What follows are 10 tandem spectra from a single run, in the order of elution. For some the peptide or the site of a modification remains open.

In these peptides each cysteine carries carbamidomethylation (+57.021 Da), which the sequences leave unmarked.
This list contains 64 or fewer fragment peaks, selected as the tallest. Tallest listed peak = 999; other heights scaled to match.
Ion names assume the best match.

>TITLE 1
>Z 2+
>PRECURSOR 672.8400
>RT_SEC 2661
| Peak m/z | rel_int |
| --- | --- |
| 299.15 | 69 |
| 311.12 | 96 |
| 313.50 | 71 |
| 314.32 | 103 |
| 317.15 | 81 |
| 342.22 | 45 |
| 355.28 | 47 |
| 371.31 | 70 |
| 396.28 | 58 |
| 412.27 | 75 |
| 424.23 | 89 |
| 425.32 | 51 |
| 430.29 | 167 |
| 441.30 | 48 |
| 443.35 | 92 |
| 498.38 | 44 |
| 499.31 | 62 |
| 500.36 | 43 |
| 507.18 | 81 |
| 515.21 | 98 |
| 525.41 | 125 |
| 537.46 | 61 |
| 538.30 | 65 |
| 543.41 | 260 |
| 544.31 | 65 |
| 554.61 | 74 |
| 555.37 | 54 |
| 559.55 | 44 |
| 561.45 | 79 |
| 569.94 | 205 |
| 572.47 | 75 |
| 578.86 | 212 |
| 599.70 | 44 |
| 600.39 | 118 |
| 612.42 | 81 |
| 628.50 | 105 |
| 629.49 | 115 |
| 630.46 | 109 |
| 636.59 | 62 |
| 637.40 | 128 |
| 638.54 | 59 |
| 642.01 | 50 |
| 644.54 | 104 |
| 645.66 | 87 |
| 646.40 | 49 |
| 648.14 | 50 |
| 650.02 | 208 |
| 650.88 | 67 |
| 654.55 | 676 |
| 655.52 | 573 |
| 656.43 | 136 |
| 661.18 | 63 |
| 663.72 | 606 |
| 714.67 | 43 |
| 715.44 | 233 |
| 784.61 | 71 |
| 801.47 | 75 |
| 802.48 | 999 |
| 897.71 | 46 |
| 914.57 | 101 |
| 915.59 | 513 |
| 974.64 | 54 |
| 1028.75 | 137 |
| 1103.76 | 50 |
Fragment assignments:
| m/z | ion |
|---|---|
| 371.31 | y3+ |
| 499.31 | y4+ |
| 600.39 | y5+ |
| 715.44 | y6+ |
| 802.48 | y7+ |
| 915.59 | y8+ |
| 1028.75 | y9+ |
| 578.86 | y10++ |
| 629.49 | y11++ |
| 317.15 | b3+ |
| 430.29 | b4+ |
| 543.41 | b5+ |
| 630.46 | b6+ |
| 974.64 | b9+ |
| 1103.76 | b10+ |
| 569.94 | y10-H2O++ |
| 299.15 | b3-H2O+ |
| 412.27 | b4-H2O+ |
| 525.41 | b5-H2O+ |
| 612.42 | b6-H2O+ |
| 663.72 | precursor-H2O++ |
| 544.31 | b5+ isotope |
Candidate peptides: {"STQLLSDTQESK(+8)": "secure"}
Calculated mass: 1343.6660 Da | Precursor error: -0.4 ppm

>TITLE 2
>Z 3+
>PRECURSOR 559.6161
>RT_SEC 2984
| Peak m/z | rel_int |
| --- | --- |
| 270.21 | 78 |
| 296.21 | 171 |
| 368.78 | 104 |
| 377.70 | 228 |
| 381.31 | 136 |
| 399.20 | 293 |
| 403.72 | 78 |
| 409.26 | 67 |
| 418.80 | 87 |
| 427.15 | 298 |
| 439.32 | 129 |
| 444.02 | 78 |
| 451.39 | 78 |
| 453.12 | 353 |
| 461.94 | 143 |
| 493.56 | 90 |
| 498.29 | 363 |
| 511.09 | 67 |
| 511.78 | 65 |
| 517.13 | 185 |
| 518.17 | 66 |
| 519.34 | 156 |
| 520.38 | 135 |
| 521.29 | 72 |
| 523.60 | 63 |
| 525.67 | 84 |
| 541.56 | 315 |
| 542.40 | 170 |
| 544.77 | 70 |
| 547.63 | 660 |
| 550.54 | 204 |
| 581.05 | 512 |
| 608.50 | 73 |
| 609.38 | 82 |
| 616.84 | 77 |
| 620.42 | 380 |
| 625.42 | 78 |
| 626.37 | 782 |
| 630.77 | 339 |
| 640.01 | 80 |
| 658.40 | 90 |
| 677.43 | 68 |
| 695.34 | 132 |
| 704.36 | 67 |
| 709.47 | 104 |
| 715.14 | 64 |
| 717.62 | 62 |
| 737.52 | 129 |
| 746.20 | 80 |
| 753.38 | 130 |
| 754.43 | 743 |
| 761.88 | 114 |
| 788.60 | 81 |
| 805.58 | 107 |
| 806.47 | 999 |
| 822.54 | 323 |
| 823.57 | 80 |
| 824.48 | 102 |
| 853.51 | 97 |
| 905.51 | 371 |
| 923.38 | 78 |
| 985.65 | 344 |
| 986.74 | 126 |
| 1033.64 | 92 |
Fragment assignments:
| m/z | ion |
|---|---|
| 270.21 | y2+ |
| 399.20 | y3+ |
| 498.29 | y4+ |
| 626.37 | y5+ |
| 754.43 | y6+ |
| 377.70 | y6++ |
| 853.51 | y7+ |
| 427.15 | y7++ |
| 620.42 | y11++ |
| 746.20 | y13++ |
| 695.34 | b7+ |
| 824.48 | b8+ |
| 923.38 | b9+ |
| 640.01 | b12++ |
| 704.36 | b13++ |
| 761.88 | b14++ |
| 609.38 | y5-NH3+ |
| 519.34 | b5-H2O+ |
| 677.43 | b7-H2O+ |
| 403.72 | b8-H2O++ |
| 905.51 | b9-H2O+ |
Candidate peptides: {"EGDK(+8)VTGEVQQVEDK(+8)": "secure"}
Calculated mass: 1675.8236 Da | Precursor error: +1.7 ppm

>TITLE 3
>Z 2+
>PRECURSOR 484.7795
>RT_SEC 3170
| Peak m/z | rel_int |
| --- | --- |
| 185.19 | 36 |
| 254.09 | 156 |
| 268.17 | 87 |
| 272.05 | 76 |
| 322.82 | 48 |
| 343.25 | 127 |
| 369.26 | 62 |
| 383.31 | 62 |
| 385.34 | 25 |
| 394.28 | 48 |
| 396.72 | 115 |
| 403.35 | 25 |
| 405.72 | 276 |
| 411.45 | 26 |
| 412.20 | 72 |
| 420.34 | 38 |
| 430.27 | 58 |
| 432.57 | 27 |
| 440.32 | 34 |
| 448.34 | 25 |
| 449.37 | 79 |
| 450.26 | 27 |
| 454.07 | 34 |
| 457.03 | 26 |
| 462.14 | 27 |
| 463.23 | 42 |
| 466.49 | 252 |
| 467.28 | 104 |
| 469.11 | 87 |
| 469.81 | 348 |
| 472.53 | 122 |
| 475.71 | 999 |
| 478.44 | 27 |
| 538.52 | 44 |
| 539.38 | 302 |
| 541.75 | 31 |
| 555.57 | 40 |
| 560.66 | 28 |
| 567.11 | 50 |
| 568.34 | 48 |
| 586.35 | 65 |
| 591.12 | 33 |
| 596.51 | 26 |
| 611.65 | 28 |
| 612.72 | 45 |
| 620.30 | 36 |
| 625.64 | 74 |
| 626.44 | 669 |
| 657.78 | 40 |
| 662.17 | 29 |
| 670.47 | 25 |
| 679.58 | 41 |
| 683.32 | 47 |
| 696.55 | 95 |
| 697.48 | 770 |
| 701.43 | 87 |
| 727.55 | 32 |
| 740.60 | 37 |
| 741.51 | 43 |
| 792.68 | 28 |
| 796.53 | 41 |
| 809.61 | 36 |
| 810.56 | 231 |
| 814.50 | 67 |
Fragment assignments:
| m/z | ion |
|---|---|
| 268.17 | y2+ |
| 383.31 | y3+ |
| 539.38 | y5+ |
| 626.44 | y6+ |
| 697.48 | y7+ |
| 810.56 | y8+ |
| 405.72 | y8++ |
| 343.25 | b4+ |
| 430.27 | b5+ |
| 586.35 | b7+ |
| 701.43 | b8+ |
| 814.50 | b9+ |
| 254.09 | b3-H2O+ |
| 412.20 | b5-H2O+ |
| 683.32 | b8-H2O+ |
| 796.53 | b9-H2O+ |
| 475.71 | precursor-H2O++ |
Candidate peptides: {"ASIASGVDIK(+8)": "secure"}
Calculated mass: 967.5430 Da | Precursor error: +1.5 ppm

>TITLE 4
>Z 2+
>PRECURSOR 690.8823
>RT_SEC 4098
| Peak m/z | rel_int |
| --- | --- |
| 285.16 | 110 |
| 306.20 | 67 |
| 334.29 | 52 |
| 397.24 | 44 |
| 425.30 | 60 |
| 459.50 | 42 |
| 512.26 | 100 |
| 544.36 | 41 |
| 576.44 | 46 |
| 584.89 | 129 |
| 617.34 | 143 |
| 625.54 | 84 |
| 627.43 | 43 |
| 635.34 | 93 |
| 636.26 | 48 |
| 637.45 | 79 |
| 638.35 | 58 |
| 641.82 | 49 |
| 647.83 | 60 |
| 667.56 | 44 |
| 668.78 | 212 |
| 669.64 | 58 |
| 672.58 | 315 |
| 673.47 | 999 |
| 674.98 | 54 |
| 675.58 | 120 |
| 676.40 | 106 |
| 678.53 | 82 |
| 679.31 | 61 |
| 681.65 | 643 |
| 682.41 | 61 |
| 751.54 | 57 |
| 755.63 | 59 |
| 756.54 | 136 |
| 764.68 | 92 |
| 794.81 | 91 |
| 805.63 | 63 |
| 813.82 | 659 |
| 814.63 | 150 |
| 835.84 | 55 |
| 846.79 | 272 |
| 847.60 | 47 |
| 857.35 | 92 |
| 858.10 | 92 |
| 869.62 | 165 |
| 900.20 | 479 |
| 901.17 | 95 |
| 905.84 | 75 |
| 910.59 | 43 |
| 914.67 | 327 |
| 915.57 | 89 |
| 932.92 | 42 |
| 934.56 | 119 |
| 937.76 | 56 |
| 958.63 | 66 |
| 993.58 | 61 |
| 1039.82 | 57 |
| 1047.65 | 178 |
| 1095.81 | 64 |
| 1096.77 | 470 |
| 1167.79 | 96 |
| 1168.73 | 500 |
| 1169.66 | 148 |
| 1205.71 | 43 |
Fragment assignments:
| m/z | ion |
|---|---|
| 756.54 | y7+ |
| 869.62 | y8+ |
| 1039.82 | y10+ |
| 1096.77 | y11+ |
| 285.16 | b2+ |
| 512.26 | b5+ |
| 625.54 | b6+ |
| 667.56 | y6-H2O+ |
| 678.53 | b7-H2O+ |
| 681.65 | precursor-H2O++ |
Candidate peptides: {"FHGGIIAQSMLAK(+8)": "favoured"}

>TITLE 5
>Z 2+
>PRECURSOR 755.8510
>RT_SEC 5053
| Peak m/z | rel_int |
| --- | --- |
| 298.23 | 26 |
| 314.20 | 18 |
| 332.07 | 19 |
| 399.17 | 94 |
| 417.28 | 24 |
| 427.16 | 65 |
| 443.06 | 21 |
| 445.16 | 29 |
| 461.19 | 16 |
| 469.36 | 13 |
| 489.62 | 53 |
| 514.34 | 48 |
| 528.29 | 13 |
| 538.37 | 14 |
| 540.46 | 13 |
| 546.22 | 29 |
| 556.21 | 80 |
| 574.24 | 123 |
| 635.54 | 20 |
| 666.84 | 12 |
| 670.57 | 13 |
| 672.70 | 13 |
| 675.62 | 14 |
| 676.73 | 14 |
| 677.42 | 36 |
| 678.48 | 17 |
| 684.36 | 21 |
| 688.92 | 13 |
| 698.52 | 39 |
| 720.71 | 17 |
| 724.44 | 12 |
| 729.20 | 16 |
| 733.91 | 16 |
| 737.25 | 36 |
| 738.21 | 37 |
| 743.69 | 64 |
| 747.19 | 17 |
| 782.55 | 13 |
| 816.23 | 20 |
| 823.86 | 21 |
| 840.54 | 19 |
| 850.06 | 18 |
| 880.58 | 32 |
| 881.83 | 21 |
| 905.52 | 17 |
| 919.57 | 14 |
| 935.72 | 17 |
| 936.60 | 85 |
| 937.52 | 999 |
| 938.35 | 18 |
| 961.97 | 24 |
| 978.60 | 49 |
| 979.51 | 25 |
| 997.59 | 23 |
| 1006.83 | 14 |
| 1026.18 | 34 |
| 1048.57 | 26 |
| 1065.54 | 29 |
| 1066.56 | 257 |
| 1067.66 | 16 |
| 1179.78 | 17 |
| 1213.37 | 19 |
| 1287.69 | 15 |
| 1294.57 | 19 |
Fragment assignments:
| m/z | ion |
|---|---|
| 298.23 | y2+ |
| 514.34 | y4+ |
| 677.42 | y5+ |
| 937.52 | y7+ |
| 1066.56 | y8+ |
| 445.16 | b4+ |
| 574.24 | b5+ |
| 997.59 | b8+ |
| 1048.57 | y8-H2O+ |
| 427.16 | b4-H2O+ |
| 556.21 | b5-H2O+ |
| 417.28 | a4+ |
| 546.22 | a5+ |
| 678.48 | y5+ isotope |
| 938.35 | y7+ isotope |
| 1067.66 | y8+ isotope |
Candidate peptides: {"ESDIEPYYTDIR(+10)": "secure"}
Calculated mass: 1509.6863 Da | Precursor error: +0.8 ppm

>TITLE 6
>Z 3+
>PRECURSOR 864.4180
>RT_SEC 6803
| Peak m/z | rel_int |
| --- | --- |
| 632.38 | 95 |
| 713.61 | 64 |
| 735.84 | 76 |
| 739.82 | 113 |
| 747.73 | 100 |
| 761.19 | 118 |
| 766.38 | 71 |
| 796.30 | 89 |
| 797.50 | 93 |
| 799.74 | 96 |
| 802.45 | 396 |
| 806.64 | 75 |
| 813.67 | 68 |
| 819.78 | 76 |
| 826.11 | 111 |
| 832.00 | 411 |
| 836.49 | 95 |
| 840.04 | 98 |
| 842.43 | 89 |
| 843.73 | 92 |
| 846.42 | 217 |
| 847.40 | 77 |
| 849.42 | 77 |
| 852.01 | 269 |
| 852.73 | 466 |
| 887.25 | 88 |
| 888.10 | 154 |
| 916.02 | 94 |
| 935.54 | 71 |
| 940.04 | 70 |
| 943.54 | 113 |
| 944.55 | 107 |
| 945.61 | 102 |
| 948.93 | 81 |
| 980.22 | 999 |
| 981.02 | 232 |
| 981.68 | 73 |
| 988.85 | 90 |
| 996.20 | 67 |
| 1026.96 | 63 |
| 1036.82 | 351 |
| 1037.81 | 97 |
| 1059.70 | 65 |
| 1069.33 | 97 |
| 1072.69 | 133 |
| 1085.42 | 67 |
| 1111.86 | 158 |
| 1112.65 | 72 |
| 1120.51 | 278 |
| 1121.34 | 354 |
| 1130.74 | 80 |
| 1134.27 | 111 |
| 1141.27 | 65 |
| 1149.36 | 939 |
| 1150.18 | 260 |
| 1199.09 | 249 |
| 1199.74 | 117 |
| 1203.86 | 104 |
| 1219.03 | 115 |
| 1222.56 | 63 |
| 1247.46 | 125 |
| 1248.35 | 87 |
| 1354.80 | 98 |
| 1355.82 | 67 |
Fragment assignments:
| m/z | ion |
|---|---|
| 761.19 | y6+ |
| 826.11 | y14++ |
| 802.45 | b14++ |
| 916.02 | b16++ |
| 1219.03 | b21++ |
| 980.22 | y17-H2O++ |
Candidate peptides: {"NEELEIVNNQTAFTNLYEQGEK(+8)": "outside chance"}

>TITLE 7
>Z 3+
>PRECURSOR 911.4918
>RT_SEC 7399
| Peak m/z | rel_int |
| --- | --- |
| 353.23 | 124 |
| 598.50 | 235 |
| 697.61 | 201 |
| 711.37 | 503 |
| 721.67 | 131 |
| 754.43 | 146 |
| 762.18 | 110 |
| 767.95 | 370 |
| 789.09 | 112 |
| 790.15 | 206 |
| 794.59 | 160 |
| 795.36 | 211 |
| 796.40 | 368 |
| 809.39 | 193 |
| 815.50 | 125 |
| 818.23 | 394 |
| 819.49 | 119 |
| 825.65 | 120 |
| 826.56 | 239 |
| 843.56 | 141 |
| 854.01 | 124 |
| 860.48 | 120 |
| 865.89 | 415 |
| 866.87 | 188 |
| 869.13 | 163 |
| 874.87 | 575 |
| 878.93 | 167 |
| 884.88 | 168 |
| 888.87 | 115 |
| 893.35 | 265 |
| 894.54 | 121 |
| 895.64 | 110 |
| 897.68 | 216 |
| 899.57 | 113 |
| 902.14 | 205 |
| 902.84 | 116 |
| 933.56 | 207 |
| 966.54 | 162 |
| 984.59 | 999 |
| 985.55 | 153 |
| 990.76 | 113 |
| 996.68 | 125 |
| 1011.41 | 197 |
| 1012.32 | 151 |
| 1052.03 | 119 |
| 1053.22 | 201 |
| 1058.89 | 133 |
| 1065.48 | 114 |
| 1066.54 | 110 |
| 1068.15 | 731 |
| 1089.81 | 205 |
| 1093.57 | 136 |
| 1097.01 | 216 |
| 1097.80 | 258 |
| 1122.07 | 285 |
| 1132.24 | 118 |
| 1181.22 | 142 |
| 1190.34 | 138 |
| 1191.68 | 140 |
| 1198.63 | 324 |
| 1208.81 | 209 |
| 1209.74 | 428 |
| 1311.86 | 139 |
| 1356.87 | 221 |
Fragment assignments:
| m/z | ion |
|---|---|
| 598.50 | y5+ |
| 826.56 | y7+ |
| 897.68 | y8+ |
| 984.59 | y9+ |
| 1097.80 | y10+ |
| 1198.63 | y11+ |
| 1311.86 | y12+ |
| 1209.74 | b11+ |
| 767.95 | b14++ |
| 874.87 | b16++ |
| 1068.15 | b20++ |
| 1190.34 | b22++ |
| 966.54 | y9-H2O+ |
| 1191.68 | b11-H2O+ |
| 711.37 | y6+ or b13++ |
| 985.55 | y9+ isotope |
Candidate peptides: {"K(+8)FNSDASK(+8)EEGIVLTISADLPFAQK(+8)": "probable"}
Calculated mass: 2731.4495 Da | Precursor error: +1.5 ppm

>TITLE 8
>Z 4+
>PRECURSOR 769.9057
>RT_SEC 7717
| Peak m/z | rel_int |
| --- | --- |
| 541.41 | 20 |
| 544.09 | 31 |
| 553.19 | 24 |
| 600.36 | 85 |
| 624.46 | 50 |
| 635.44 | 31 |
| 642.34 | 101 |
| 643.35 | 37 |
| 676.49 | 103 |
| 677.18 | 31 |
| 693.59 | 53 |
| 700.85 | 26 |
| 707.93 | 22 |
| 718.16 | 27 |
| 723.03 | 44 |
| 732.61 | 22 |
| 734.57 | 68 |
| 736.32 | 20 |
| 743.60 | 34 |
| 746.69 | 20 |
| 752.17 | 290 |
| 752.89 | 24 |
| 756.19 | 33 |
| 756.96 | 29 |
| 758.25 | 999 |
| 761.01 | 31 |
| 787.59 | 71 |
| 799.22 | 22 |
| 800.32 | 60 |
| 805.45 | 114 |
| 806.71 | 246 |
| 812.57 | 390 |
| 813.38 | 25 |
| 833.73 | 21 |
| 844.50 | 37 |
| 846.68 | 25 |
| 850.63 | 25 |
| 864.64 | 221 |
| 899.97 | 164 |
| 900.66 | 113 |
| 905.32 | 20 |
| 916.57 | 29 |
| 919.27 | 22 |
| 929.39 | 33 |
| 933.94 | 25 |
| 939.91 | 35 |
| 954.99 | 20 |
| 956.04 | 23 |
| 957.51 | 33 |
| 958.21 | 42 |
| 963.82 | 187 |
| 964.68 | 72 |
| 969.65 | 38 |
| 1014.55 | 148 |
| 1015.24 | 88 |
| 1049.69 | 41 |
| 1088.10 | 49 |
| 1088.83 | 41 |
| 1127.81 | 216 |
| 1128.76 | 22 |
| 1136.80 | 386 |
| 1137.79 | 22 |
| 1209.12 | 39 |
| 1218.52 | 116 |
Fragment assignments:
| m/z | ion |
|---|---|
| 864.64 | y14++ |
| 899.97 | y15++ |
| 1014.55 | y17++ |
| 1088.10 | y18++ |
| 1136.80 | y19++ |
| 758.25 | y19+++ |
| 1218.52 | y20++ |
| 812.57 | y20+++ |
| 642.34 | b7+ |
| 805.45 | b8+ |
| 1127.81 | y19-H2O++ |
| 600.36 | y10++ or y15+++ |
| 963.82 | y16++ or y25-H2O+++ |
| 643.35 | b7+ isotope |
Candidate peptides: {"VAAADTIYPFTQAENVWLPNK(+8)NDIIEK(+8)": "probable"}
Calculated mass: 3075.5888 Da | Precursor error: +1.6 ppm

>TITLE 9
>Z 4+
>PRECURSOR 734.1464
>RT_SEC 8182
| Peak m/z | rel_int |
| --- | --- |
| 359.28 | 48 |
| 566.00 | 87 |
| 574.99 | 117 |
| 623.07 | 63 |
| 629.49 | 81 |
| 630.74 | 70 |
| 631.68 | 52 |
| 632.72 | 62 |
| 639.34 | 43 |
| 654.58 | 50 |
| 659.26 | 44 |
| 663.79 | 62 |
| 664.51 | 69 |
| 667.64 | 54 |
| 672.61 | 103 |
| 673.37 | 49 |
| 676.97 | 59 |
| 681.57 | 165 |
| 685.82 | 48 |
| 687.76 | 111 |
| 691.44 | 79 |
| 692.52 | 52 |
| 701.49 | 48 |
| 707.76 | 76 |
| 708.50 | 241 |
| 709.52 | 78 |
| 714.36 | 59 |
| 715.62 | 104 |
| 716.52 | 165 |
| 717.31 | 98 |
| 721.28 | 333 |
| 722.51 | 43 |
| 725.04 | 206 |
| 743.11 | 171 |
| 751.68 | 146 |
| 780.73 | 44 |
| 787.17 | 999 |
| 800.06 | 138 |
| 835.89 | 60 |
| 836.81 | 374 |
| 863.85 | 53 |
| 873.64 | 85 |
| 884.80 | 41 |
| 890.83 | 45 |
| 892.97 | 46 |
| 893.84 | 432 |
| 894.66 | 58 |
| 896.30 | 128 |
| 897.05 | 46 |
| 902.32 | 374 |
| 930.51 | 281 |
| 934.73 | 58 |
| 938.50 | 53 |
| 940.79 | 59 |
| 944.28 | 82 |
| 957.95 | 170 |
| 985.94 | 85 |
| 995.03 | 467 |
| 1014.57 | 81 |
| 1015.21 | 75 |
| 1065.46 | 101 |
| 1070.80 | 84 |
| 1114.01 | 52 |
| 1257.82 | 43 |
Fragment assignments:
| m/z | ion |
|---|---|
| 687.76 | y11++ |
| 751.68 | y12++ |
| 787.17 | y13++ |
| 836.81 | y14++ |
| 893.84 | y15++ |
| 957.95 | y16++ |
| 902.32 | y23+++ |
| 574.99 | b10++ |
| 681.57 | b12++ |
| 672.61 | b12-H2O++ |
| 708.50 | b6+ or b13-NH3++ |
| 1014.57 | y17++ or y8-H2O+ |
| 1065.46 | b19++ or y18++ |
Candidate peptides: {"NDDK(+8)NLPTNQNVAQLVEDLR(+10)LEIQK(+8)": "secure"}
Calculated mass: 2932.5464 Da | Precursor error: +3.4 ppm

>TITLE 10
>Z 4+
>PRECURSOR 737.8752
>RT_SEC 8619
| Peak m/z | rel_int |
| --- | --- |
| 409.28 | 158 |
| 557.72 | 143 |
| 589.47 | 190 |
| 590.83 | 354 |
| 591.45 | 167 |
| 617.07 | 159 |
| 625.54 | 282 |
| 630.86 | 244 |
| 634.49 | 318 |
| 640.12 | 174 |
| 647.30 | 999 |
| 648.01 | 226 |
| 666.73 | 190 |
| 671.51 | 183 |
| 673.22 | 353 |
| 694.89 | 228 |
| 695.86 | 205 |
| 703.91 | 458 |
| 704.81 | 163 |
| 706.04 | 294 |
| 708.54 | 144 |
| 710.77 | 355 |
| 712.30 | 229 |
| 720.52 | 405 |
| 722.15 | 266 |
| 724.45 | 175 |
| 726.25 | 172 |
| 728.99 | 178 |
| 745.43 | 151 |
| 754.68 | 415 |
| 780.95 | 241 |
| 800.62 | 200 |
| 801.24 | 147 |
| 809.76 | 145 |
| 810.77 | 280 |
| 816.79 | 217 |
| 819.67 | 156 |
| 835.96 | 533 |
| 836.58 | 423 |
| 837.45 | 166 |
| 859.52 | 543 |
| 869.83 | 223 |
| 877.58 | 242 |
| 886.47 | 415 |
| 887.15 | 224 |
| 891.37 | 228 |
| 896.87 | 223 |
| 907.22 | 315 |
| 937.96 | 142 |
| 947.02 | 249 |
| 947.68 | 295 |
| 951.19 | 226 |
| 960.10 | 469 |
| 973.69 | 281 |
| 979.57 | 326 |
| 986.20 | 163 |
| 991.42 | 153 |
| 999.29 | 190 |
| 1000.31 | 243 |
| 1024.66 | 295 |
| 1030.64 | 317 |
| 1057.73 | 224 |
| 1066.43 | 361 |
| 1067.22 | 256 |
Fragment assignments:
| m/z | ion |
|---|---|
| 590.83 | y10++ |
| 703.91 | y12++ |
| 754.68 | y13++ |
| 835.96 | y14++ |
| 886.47 | y15++ |
| 960.10 | y16++ |
| 1024.66 | y17++ |
| 1030.64 | b9+ |
Candidate peptides: {"LEHGISYTEFTYTILQAIDFGHLNR(+10)": "probable"}
Calculated mass: 2947.4744 Da | Precursor error: -0.9 ppm

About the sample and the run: Source species: Staphylococcus aureus subsp. aureus str. Newman. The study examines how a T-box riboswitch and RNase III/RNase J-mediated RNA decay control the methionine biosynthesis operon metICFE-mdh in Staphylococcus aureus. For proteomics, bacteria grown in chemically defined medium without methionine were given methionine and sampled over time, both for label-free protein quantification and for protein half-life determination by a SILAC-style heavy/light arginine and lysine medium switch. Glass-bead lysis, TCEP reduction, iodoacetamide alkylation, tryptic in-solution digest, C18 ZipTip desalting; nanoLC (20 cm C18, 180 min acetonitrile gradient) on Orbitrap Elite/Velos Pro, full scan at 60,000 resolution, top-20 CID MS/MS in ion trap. The peptides come from proteins digested with trypsin. Dissociation method: CID. The fragment scans are low resolution (about ±0.5 m/z).